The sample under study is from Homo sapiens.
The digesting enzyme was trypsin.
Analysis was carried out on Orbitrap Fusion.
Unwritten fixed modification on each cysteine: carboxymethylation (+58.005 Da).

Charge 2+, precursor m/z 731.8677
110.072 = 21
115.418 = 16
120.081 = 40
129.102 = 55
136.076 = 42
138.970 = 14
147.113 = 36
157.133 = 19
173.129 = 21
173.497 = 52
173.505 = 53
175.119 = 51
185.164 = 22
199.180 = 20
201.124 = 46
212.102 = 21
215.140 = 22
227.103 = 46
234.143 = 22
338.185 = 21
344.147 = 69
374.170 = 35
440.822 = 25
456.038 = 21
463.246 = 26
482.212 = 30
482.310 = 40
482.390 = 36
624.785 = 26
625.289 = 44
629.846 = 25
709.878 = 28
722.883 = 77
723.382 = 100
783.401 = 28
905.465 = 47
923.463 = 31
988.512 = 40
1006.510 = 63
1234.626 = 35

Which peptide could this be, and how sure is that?
IDDLTAELETAGSK - confident

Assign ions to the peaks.
129.102 -> y1-H2O+, 147.113 -> y1+, 201.124 -> a2+, 234.143 -> y2+, 344.147 -> b3+, 463.246 -> y5+, 905.465 -> y9+, 988.512 -> y10-H2O+, 1006.510 -> y10+, 1234.626 -> y12+

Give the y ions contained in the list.
y1, y2, y5, y9, y10 and y12.

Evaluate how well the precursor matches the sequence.
+0.7 ppm, based on a calculated m/z of 731.8672.

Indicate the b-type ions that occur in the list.
b3.

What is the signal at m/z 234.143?
The peak at m/z 234.143 comes from y2+, that is, the last 2 residues (SK), charge 1+.